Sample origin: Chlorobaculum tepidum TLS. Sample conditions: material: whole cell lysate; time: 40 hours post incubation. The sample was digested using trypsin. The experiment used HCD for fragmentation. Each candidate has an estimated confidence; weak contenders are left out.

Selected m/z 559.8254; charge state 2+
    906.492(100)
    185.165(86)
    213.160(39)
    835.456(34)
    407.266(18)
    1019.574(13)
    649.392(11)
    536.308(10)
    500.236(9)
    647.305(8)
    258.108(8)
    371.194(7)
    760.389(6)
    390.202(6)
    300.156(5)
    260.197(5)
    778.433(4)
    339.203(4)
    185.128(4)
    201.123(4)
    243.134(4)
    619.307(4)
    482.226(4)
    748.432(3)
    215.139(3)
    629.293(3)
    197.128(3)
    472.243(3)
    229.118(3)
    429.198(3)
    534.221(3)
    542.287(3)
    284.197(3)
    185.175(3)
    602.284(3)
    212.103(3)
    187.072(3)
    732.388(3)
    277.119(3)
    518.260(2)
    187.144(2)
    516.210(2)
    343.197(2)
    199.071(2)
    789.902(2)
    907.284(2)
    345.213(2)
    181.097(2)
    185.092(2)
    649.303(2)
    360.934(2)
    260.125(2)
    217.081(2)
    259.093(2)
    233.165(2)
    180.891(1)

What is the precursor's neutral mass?
The calculation (m/z − 1.00728) × 2 returns 1117.636 Da.

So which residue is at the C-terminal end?
It is lysine (K).

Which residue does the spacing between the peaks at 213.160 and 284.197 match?
Delta = 71.037; match: alanine (A) (residue mass 71.037).

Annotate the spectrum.
260.197 (y2), 407.266 (y3), 536.308 (y4), 649.392 (y5), 778.433 (y6), 835.456 (y7), 906.492 (y8), 1019.574 (y9), 213.160 (b2), 284.197 (b3), 185.165 (a2), 185.128 (int LA), 187.072 (int GE), 215.139 (int EL-CO), 243.134 (int EL), 258.108 (int AGE), 277.119 (int EF), 300.156 (int GEL), 371.194 (int LAGE), 390.202 (int LEF), 429.198 (int GELE)

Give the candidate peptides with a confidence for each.
VLAGELEFLK
Probability: 0.99

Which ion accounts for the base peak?
The peak at m/z 906.492 is y8: the last 8 residues (AGELEFLK), charge 1+.

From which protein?
Ribonuclease R (rnr, Q8KF23), residues 182 to 191.

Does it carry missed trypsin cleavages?
No, none.

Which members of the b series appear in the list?
b2 and b3.